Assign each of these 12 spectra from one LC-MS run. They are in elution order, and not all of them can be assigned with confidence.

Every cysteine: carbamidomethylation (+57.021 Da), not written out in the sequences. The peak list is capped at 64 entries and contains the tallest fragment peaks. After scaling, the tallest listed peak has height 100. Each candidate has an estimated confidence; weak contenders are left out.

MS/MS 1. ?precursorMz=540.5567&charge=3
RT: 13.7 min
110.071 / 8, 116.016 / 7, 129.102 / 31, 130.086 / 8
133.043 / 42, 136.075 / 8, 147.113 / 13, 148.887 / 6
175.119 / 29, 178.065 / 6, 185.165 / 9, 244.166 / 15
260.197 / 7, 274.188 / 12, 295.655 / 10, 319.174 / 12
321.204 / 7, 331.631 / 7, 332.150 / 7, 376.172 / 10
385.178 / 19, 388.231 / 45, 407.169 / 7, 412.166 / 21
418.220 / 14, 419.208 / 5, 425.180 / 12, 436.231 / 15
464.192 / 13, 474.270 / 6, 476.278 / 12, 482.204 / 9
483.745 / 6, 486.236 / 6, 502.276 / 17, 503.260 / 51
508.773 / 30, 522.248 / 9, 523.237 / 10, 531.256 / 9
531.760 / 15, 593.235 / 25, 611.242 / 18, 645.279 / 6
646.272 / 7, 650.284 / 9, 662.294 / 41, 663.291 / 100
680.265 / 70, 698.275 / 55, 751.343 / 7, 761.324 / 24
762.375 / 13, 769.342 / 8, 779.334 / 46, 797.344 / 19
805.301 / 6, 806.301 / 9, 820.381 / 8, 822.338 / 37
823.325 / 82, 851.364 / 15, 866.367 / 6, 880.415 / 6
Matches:
1. ESAHGESVCCN[Deamidated]NVR (confidence 95%)
Molecular formula: C61H98N22O26S2 | Precursor error: +1.2 ppm | Measured neutral mass: 1618.648 Da | Order not fixed by the main ion series: E1-H4
Matched peaks: immonium H = 110.071, immonium C(cam) = 133.043, y1 = 175.119, y2 = 274.188, y5²⁺ = 332.150, y3 = 388.231, b4-H2O = 407.169, y6²⁺ = 412.166, b4 = 425.180, b5-H2O = 464.192, b5 = 482.204, y4-NH3 = 486.236, y4 = 503.260, b6-H2O = 593.235, b6 = 611.242, y5-NH3 = 646.272, y5 = 663.291, b7-H2O = 680.265, b7 = 698.275, b8-H2O = 779.334, b8 = 797.344, y6-NH3 = 806.301, y6 = 823.325

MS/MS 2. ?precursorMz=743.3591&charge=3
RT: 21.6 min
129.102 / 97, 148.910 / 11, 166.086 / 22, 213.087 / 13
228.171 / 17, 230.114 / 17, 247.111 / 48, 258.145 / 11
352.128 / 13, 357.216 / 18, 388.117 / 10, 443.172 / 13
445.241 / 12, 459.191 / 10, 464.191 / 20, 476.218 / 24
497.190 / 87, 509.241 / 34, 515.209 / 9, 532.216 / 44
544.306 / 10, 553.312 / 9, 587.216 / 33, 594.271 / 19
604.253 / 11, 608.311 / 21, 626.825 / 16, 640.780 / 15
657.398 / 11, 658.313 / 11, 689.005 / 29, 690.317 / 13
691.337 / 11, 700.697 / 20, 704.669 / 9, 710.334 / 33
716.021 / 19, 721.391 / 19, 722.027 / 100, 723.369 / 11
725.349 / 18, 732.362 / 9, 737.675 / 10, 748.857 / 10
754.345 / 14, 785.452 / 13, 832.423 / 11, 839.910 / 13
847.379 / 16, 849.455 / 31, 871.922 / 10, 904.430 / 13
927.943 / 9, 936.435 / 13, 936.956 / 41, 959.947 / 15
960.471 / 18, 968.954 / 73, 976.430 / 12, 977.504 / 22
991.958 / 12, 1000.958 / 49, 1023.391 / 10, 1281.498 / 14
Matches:
1. VKEEM[Dioxidation]VDEMKQQLVSM[Oxidation]QK (confidence 60%)
2. VKEEMVDEM[Dioxidation]KQQLVSM[Oxidation]QK (confidence 25%)
Measured neutral mass: 2227.055 Da
Matched peaks under the best match: y1-H2O = 129.102, b2 = 228.171, y2-NH3 = 258.145, b3 = 357.216, y4-CH4SO = 445.241, y4 = 509.241, y9-H2O²⁺ = 544.306, y9²⁺ = 553.312, y5 = 608.311, y6-CH4SO = 657.398, b11²⁺ = 690.317, y6 = 721.391, parent-CH4SO³⁺ = 722.027, b12²⁺ = 754.345, y7-CH4SO = 785.452, y7-NH3 = 832.423, y14-CH4SO²⁺ = 839.910, y7 = 849.455, y14²⁺ = 871.922, y15²⁺ = 936.435, y16-CH4SO²⁺ = 968.954, y16-H2O²⁺ = 991.958, y16²⁺ = 1000.958

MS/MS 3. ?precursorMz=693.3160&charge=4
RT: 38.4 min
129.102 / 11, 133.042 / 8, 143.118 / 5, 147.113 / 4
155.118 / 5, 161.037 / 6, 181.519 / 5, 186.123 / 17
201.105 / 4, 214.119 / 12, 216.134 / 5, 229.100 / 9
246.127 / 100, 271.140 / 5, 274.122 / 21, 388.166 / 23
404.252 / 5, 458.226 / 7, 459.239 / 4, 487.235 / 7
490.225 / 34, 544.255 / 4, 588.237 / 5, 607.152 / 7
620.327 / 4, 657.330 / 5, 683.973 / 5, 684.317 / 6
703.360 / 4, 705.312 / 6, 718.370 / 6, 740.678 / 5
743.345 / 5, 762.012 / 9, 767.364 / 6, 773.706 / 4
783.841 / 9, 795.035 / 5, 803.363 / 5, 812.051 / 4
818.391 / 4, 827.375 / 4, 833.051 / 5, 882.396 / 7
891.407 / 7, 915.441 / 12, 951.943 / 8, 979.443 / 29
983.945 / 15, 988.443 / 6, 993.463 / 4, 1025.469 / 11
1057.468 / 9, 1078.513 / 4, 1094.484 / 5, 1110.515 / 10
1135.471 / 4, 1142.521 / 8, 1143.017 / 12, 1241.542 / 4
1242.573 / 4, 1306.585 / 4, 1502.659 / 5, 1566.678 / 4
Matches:
1. CINVGLMGQSKPVEM[Dioxidation]DPDM[Oxidation]SEKEK (confidence 40%)
Measured neutral mass: 2769.235 Da
Matched peaks: y1-H2O = 129.102, a1 = 133.042, y1 = 147.113, NV-CO internal = 186.123, NV internal = 214.119, SK internal = 216.134, a2 = 246.127, NVG internal = 271.140, b2 = 274.122, b3 = 388.166, y3 = 404.252, y8-CH4SO²⁺ = 458.226, a4 = 459.239, b4 = 487.235, y8²⁺ = 490.225, b5 = 544.255, y5 = 620.327, y6-CH4SO = 703.360, y18³⁺ = 705.312, y20³⁺ = 762.012, y6 = 767.364, y21³⁺ = 795.035, y7-CH4SO = 818.391, y22³⁺ = 833.051, y7 = 882.396, y8-CH4SO = 915.441, y8 = 979.443, y18-CH4SO²⁺ = 1025.469, y18²⁺ = 1057.468, y20-CH4SO²⁺ = 1110.515, y20²⁺ = 1142.521, y20²⁺ 13C = 1143.017

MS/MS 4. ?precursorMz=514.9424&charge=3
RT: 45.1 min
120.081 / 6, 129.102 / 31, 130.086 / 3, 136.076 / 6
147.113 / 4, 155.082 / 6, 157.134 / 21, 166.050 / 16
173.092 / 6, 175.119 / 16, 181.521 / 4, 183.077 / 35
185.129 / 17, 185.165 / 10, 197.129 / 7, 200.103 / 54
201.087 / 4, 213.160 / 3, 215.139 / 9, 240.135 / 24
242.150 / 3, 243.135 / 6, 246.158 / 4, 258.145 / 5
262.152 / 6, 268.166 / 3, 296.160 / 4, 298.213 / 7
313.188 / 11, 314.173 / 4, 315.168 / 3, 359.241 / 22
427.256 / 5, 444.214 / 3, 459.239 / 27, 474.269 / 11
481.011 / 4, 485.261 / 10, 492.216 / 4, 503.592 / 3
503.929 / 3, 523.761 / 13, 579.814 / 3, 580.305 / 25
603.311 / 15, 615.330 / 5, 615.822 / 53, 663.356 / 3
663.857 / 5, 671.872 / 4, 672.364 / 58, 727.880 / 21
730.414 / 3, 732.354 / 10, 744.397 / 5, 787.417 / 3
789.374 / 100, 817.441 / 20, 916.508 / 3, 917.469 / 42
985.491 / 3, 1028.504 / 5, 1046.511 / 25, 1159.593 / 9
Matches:
1. AQLALQ[Deamidated]KGEEDLAR (confidence 99%)
Molecular formula: C65H111N19O24 | Precursor error: +0.3 ppm | Measured neutral mass: 1541.805 Da | Order not fixed by the main ion series: A1-Q2
Matched peaks: LA-CO internal = 157.134, y1 = 175.119, b2-NH3 = 183.077, LA internal = 185.129, b2 = 200.103, LQ[Deamidated]-CO internal = 215.139, QL internal = 242.150, LQ[Deamidated] internal = 243.135, y2 = 246.158, Q[Deamidated]K internal = 258.145, b3-NH3 = 296.160, LAL internal = 298.213, b3 = 313.188, ALQ[Deamidated] internal = 314.173, Q[Deamidated]KG internal = 315.168, y3 = 359.241, LALQ[Deamidated] internal = 427.256, Q[Deamidated]KGE internal = 444.214, y8²⁺ = 459.239, y4 = 474.269, y9²⁺ = 523.761, y10²⁺ = 580.305, y5 = 603.311, y11²⁺ = 615.822, y12-H2O²⁺ = 663.356, y12-NH3²⁺ = 663.857, y12²⁺ = 672.364, y13-NH3²⁺ = 727.880, y6 = 732.354, y7 = 789.374, y8 = 917.469, y9-H2O = 1028.504, y9 = 1046.511, y10 = 1159.593

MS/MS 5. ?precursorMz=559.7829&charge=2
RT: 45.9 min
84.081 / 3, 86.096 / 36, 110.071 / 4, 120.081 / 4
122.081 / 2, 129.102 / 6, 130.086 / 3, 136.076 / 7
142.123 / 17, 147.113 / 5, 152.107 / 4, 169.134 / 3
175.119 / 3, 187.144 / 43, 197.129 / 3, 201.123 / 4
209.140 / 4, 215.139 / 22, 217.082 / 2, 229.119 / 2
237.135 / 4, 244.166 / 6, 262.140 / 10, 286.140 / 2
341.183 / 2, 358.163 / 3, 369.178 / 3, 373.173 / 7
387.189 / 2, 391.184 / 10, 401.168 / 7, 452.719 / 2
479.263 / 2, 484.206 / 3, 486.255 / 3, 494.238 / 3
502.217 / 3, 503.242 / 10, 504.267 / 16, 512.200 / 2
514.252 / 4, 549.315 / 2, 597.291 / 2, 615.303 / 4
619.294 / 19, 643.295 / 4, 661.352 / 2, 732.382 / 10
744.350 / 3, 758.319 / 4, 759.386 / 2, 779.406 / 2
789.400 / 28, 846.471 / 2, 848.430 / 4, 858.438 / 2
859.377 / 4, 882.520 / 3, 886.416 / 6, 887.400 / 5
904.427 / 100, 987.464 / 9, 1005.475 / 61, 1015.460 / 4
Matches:
1. ITN[Deamidated]GLDLEDK (confidence 99%)
Molecular formula: C47H79N11O20 | Precursor error: +0.9 ppm | Measured neutral mass: 1117.551 Da | Order not fixed by the main ion series: none
Matched peaks: immonium K-NH3 = 84.081, immonium L/I = 86.096, y1-H2O = 129.102, y1-NH3 = 130.086, y1 = 147.113, a2 = 187.144, b2-H2O = 197.129, LD-CO internal = 201.123, b2 = 215.139, TN[Deamidated] internal = 217.082, LD internal = 229.119, y2 = 262.140, N[Deamidated]GL internal = 286.140, DLE internal = 358.163, b4-H2O = 369.178, y3-H2O = 373.173, b4 = 387.189, y3 = 391.184, N[Deamidated]GLD internal = 401.168, y8²⁺ = 452.719, y4-H2O = 486.255, y9-H2O²⁺ = 494.238, y9²⁺ = 503.242, y4 = 504.267, b6-H2O = 597.291, b6 = 615.303, y5 = 619.294, y6 = 732.382, y7 = 789.400, y8-H2O = 886.416, y8-NH3 = 887.400, y8 = 904.427, y9-H2O = 987.464, y9 = 1005.475

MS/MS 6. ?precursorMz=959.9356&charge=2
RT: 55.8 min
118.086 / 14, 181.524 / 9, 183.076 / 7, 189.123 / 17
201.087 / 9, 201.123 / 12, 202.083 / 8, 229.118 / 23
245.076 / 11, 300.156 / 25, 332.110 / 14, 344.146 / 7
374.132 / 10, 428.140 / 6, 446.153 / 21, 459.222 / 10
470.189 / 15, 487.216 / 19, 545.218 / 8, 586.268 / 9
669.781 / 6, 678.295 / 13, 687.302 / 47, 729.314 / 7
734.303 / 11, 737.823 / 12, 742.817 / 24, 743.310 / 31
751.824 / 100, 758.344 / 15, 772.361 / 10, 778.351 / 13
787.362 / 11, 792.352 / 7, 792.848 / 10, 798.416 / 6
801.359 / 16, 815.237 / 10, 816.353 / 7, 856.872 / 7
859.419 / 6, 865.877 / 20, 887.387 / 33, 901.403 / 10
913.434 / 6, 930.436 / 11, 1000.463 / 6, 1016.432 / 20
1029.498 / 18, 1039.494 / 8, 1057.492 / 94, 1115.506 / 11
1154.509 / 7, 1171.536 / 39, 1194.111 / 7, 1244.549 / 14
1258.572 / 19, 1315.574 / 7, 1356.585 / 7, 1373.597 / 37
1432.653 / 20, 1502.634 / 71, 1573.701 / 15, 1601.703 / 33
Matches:
1. SGDNLN[Deamidated]REAVNSDEVEAV (confidence 99%)
Molecular formula: C76H123N23O35 | Precursor error: +0.8 ppm | Measured neutral mass: 1917.857 Da | Order not fixed by the main ion series: S1-N4, N6-R7, A9-V10
Matched peaks: y1 = 118.086, EA-H2O internal = 183.076, y2 = 189.123, EA internal = 201.087, LN[Deamidated]-CO internal = 201.123, NS internal = 202.083, LN[Deamidated] internal = 229.118, DE internal = 245.076, y3-H2O = 300.156, SDE internal = 332.110, DEV internal = 344.146, b4 = 374.132, NSDE internal = 446.153, a5 = 459.222, b5-NH3 = 470.189, b5 = 487.216, b11²⁺ = 586.268, b13-H2O²⁺ = 678.295, b13²⁺ = 687.302, b14-H2O²⁺ = 742.817, b14-NH3²⁺ = 743.310, b14²⁺ = 751.824, b7 = 758.344, b15-H2O²⁺ = 792.352, b15-NH3²⁺ = 792.848, b15²⁺ = 801.359, b16-H2O²⁺ = 856.872, b16²⁺ = 865.877, b8 = 887.387, b17²⁺ = 901.403, a10 = 1029.498, b10-H2O = 1039.494, b10 = 1057.492, b11-NH3 = 1154.509, b11 = 1171.536, b12 = 1258.572, b13-NH3 = 1356.585, b13 = 1373.597, y13 = 1432.653, b14 = 1502.634, b15 = 1601.703

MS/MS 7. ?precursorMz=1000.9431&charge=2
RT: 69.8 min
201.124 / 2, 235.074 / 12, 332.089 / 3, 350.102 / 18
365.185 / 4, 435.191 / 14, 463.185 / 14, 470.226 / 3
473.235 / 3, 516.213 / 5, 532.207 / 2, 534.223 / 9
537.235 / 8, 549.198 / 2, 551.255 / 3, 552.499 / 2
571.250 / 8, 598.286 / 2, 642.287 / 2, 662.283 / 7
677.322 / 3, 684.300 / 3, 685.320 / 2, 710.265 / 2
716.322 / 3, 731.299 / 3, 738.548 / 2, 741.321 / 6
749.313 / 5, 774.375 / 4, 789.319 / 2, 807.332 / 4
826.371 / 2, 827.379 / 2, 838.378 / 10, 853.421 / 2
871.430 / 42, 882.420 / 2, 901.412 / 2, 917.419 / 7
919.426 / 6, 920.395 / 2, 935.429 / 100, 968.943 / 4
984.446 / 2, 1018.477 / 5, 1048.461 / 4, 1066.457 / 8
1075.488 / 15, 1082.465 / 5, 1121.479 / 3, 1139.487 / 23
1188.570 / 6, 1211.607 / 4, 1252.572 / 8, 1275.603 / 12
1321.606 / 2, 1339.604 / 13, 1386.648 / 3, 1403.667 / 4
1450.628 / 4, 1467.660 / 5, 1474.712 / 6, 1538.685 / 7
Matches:
1. M[Oxidation]SDIAQSLGM[Dioxidation]PPGFGDAMK (confidence 75%)
2. M[Oxidation]SDIAQSLGMPPGFGDAM[Dioxidation]K (confidence 15%)
Measured neutral mass: 1999.872 Da
Matched peaks under the best match: b2 = 235.074, b3-H2O = 332.089, b3 = 350.102, a4 = 435.191, b4 = 463.185, b5-CH4SO = 470.226, b5-H2O = 516.213, b5 = 534.223, PPGFGD internal = 571.250, b6-CH4SO = 598.286, b6 = 662.283, b7-CH4SO = 685.320, b7-H2O = 731.299, b7 = 749.313, b9-H2O = 901.412, b9 = 919.426, parent-CH4SO²⁺ = 968.943, y11-H2O = 1121.479, y11 = 1139.487, y12 = 1252.572, y13 = 1339.604, y14-NH3 = 1450.628, y14 = 1467.660, y15 = 1538.685

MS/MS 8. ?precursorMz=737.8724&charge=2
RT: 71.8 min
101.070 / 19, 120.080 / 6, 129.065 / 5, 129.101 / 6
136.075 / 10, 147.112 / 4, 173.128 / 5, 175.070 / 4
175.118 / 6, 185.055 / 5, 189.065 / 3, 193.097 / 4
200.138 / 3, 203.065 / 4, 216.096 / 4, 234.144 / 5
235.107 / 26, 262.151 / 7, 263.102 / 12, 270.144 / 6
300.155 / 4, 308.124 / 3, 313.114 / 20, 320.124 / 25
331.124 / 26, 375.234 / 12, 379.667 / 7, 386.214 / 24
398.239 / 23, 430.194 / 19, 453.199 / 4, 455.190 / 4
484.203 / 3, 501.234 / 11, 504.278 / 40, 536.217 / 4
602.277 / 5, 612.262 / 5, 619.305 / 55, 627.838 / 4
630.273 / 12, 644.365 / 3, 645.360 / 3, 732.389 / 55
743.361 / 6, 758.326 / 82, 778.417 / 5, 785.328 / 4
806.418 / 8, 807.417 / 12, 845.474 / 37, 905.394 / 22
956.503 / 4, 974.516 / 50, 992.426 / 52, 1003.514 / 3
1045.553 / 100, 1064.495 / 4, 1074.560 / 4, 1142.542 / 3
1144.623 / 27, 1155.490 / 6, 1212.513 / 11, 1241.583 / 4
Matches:
1. DSQVAEILN[Deamidated]EISR (confidence 99%)
Molecular formula: C61H103N17O25 | Precursor error: -0.6 ppm | Measured neutral mass: 1473.730 Da | Order not fixed by the main ion series: D1-S2
Matched peaks: immonium Q = 101.070, a2 = 175.070, y1 = 175.118, b2-H2O = 185.055, b2 = 203.065, SQ internal = 216.096, y2 = 262.151, VAE internal = 300.155, b3-H2O = 313.114, b3 = 331.124, y3 = 375.234, b4 = 430.194, b5-NH3 = 484.203, b5 = 501.234, y4 = 504.278, y5-NH3 = 602.277, b6-H2O = 612.262, y5 = 619.305, y11-H2O²⁺ = 627.838, b6 = 630.273, y6 = 732.389, b7 = 743.361, y7 = 845.474, y8-H2O = 956.503, y8 = 974.516, y9 = 1045.553, y10 = 1144.623

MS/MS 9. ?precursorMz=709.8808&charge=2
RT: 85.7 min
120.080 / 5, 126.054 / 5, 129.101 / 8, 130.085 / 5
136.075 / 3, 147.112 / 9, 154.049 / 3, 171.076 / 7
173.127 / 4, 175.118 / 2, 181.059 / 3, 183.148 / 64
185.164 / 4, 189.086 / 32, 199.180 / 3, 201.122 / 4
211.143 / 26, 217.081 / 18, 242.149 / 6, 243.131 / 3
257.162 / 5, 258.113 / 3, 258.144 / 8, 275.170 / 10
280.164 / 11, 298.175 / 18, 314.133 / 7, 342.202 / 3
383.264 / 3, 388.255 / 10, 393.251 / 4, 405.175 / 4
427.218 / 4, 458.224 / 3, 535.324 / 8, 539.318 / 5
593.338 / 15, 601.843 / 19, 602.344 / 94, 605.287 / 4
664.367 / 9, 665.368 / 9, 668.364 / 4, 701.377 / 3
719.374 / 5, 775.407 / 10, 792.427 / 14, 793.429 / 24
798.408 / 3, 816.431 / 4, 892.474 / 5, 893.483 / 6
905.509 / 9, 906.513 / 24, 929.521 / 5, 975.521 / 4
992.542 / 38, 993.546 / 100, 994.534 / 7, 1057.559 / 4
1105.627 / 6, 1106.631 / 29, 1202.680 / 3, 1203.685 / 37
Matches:
1. SQ[Deamidated]PLSIQEFLQK (confidence 99%)
Molecular formula: C64H103N15O21 | Precursor error: +1.2 ppm | Measured neutral mass: 1417.747 Da | Order not fixed by the main ion series: S1-Q2
Matched peaks: immonium F = 120.080, y1-H2O = 129.101, y1-NH3 = 130.085, y1 = 147.112, a2 = 189.086, b2 = 217.081, y2-H2O = 257.162, y2-NH3 = 258.144, y2 = 275.170, PLS-H2O internal = 280.164, PLS internal = 298.175, b3 = 314.133, y3 = 388.255, QEF internal = 405.175, b4 = 427.218, SIQE internal = 458.224, y4 = 535.324, PLSIQ internal = 539.318, y10²⁺ = 601.843, y5 = 664.367, PLSIQE internal = 668.364, y6 = 792.427, y7 = 905.509, y8-NH3 = 975.521, y8 = 992.542, y9 = 1105.627, y10 = 1202.680

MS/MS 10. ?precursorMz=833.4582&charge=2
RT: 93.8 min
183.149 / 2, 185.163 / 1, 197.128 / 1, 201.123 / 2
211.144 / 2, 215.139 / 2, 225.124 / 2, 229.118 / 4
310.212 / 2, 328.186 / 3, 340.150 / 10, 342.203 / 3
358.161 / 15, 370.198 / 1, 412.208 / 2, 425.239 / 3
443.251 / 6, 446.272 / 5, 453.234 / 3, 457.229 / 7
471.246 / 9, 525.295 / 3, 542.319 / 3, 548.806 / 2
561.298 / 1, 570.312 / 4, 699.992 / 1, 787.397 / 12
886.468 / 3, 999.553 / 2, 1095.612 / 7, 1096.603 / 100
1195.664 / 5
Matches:
1. ELDLVPIVPQ[Deamidated]DSIAR (confidence 98%)
Molecular formula: C74H124N18O25 | Precursor error: +2.0 ppm | Measured neutral mass: 1664.902 Da | Order not fixed by the main ion series: E1-D3, P9-Q10, S12-R15
Matched peaks: PI-CO internal = 183.149, VP internal = 197.128, SI internal = 201.123, PI internal = 211.144, a2 = 215.139, b2-H2O = 225.124, LD internal = 229.118, LVP internal = 310.212, DLV internal = 328.186, b3-H2O = 340.150, LDL internal = 342.203, b3 = 358.161, DLVP internal = 425.239, a4 = 443.251, y4 = 446.272, b4-H2O = 453.234, b4 = 471.246, a5 = 542.319, y10²⁺ = 548.806, y5 = 561.298, b5 = 570.312, y7 = 787.397, y8 = 886.468, y9 = 999.553, y10 = 1096.603, y11 = 1195.664

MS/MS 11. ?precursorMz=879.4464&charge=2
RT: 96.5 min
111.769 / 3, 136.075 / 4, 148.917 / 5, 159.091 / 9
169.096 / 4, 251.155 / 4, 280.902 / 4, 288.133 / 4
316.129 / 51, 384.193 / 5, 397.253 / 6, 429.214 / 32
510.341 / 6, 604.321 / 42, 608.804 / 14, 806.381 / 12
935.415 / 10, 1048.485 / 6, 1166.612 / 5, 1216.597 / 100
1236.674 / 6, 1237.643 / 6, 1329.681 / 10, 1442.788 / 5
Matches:
1. WEILPAIESN[Deamidated]GPQFR (confidence 98%)
Molecular formula: C81H120N20O24 | Precursor error: -0.1 ppm | Measured neutral mass: 1756.878 Da | Order not fixed by the main ion series: W1-E2, P5-I7, S9-N10, G11-R15
Matched peaks: immonium W = 159.091, PA internal = 169.096, a2 = 288.133, b2 = 316.129, b3 = 429.214, y5 = 604.321, y11²⁺ = 608.804, y7 = 806.381, y8 = 935.415, y11 = 1216.597, y12 = 1329.681

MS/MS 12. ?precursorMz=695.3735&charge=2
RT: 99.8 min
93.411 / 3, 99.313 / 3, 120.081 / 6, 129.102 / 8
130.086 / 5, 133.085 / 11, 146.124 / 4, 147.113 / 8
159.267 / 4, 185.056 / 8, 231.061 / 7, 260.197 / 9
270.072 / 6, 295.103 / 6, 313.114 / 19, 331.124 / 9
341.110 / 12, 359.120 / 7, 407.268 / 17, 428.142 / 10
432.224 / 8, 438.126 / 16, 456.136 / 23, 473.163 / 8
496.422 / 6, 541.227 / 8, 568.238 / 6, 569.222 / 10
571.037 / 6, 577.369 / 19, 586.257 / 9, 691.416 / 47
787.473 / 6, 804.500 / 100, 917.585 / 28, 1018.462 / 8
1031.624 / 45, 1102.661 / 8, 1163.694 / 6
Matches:
1. DN[Deamidated]GANIINGLFLK (confidence 98%)
Molecular formula: C62H100N16O20 | Precursor error: +1.8 ppm | Measured neutral mass: 1388.732 Da | Order not fixed by the main ion series: D1-N2, G9-L10
Matched peaks: immonium F = 120.081, y1-H2O = 129.102, y1-NH3 = 130.086, y1 = 147.113, b2 = 231.061, y2 = 260.197, b3-H2O = 270.072, a4 = 331.124, b4-H2O = 341.110, b4 = 359.120, y3 = 407.268, NGLF internal = 432.224, b5-NH3 = 456.136, b5 = 473.163, b6-H2O = 568.238, b6-NH3 = 569.222, y5 = 577.369, y6 = 691.416, y7-NH3 = 787.473, y7 = 804.500, y8 = 917.585, y9 = 1031.624, y10 = 1102.661

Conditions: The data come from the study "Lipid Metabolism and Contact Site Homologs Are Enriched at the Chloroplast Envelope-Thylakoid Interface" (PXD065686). The sample is from Lathyrus oleraceus. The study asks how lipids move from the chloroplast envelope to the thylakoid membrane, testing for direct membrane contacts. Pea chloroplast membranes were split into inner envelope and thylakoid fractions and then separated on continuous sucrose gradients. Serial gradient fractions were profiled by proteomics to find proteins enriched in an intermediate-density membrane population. Experimental condition: material: chloroplast membrane fraction; extract: sucrose gradient membrane fraction, in-gel tryptic digest. The protease here was trypsin. Instrument: Orbitrap Eclipse.